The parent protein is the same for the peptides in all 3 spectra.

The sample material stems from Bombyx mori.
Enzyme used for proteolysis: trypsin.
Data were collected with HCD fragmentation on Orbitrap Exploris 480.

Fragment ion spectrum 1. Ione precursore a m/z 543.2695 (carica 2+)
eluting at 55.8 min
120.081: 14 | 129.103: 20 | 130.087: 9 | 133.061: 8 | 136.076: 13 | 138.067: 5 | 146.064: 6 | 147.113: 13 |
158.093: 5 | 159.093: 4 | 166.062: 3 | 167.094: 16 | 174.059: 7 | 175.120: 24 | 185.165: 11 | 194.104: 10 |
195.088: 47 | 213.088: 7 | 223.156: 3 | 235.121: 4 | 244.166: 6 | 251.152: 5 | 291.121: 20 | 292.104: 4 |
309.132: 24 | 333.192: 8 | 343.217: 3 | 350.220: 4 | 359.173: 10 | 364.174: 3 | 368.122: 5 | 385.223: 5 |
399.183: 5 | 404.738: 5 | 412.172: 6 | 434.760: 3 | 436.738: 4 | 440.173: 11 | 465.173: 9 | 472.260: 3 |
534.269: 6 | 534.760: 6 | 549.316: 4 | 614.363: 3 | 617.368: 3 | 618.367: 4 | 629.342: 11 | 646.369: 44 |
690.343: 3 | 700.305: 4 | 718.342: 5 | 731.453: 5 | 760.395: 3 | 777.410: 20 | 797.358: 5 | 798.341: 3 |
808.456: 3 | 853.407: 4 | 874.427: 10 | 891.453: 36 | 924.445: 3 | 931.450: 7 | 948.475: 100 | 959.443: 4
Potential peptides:
1. HGNMPFNLR 99%
What each peak is:
| m/z | ion |
|---|---|
| 120.081 | Imm-F |
| 158.093 | y1-NH3 |
| 167.094 | a2 |
| 175.120 | y1 |
| 195.088 | b2 |
| 291.121 | b3-H2O |
| 292.104 | b3-NH3 |
| 309.132 | b3 |
| 359.173 | internal-PFN |
| 385.223 | y3-NH3 |
| 440.173 | b4 |
| 472.260 | internal-PFNL |
| 534.269 | precursor-H2O^2 |
| 534.760 | precursor-NH3^2 |
| 549.316 | y4 |
| 629.342 | y5-NH3 |
| 646.369 | y5 |
| 777.410 | y6 |
| 798.341 | b7 |
| 874.427 | y7-NH3 |
| 891.453 | y7 |
| 931.450 | y8-NH3 |
| 948.475 | y8 |

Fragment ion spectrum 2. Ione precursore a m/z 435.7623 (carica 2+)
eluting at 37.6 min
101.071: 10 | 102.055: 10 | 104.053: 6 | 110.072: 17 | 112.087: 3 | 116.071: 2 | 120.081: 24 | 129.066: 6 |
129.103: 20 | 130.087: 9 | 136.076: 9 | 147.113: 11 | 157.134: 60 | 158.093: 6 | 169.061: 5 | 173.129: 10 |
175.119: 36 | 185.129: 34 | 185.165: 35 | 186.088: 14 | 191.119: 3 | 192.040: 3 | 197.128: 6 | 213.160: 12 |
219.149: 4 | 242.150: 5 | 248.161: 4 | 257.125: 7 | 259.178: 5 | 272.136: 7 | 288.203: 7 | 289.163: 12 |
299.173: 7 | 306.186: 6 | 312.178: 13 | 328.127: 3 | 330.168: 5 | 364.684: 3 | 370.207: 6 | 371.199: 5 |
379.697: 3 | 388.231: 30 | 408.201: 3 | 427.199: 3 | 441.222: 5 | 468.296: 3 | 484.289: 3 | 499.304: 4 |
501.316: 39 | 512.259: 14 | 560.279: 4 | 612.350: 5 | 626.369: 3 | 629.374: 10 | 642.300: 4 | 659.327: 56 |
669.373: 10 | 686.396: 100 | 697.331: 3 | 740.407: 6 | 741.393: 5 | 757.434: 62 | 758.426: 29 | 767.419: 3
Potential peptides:
1. LAGQIVNR 99%
What each peak is:
| m/z | ion |
|---|---|
| 101.071 | Imm-Q |
| 112.087 | Imm-R-NH3 |
| 129.066 | internal-AG |
| 157.134 | a2 |
| 158.093 | y1-NH3 |
| 175.119 | y1 |
| 185.129 | b2 |
| 185.165 | internal-IV-CO |
| 186.088 | internal-GQ |
| 213.160 | internal-IV |
| 242.150 | b3 |
| 257.125 | internal-AGQ |
| 272.136 | y2-NH3 |
| 289.163 | y2 |
| 299.173 | internal-GQI |
| 370.207 | b4 |
| 388.231 | y3 |
| 484.289 | y4-NH3 |
| 501.316 | y4 |
| 612.350 | y5-NH3 |
| 629.374 | y5 |
| 669.373 | y6-NH3 |
| 686.396 | y6 |
| 740.407 | y7-NH3 |
| 757.434 | y7 |

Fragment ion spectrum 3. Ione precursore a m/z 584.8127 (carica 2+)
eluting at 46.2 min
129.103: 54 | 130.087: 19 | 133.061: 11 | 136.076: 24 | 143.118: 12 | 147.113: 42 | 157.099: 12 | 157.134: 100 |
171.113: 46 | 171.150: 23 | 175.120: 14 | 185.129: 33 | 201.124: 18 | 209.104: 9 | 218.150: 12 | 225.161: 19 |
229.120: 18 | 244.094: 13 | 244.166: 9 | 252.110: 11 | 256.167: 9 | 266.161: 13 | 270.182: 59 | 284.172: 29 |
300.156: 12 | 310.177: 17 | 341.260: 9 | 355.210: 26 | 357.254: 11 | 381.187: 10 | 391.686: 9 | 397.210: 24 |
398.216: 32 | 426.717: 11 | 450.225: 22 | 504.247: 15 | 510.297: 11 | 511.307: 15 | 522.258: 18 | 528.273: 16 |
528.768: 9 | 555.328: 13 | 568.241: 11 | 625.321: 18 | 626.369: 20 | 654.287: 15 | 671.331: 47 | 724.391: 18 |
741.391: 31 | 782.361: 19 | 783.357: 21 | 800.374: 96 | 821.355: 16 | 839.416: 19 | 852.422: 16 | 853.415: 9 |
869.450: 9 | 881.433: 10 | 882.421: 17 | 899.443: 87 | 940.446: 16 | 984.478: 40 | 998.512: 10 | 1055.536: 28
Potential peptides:
1. LGVVEC[Carbamidomethyl]INHK 99%
What each peak is:
| m/z | ion |
|---|---|
| 129.103 | y1-H2O |
| 130.087 | y1-NH3 |
| 143.118 | a2 |
| 147.113 | y1 |
| 157.099 | internal-GV |
| 171.113 | b2 |
| 201.124 | internal-VE-CO |
| 229.120 | internal-VE |
| 252.110 | internal-NH |
| 256.167 | internal-GVV |
| 266.161 | y2-H2O |
| 270.182 | b3 |
| 284.172 | y2 |
| 381.187 | y3-NH3 |
| 391.686 | y6-H2O^2 |
| 398.216 | y3 |
| 450.225 | y7^2 |
| 528.273 | y9^2 |
| 671.331 | y5 |
| 782.361 | y6-H2O |
| 800.374 | y6 |
| 881.433 | y7-H2O |
| 882.421 | y7-NH3 |
| 899.443 | y7 |
| 998.512 | y8 |
| 1055.536 | y9 |

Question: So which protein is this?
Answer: Peptidase M24 domain-containing protein (101746307, A0A8R2AWE7).

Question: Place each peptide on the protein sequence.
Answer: LAGQIVNR (22-29), HGNMPFNLR (268-276), LGVVECINHK (286-295).

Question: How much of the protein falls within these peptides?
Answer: 27 of 379 residues covered (7%).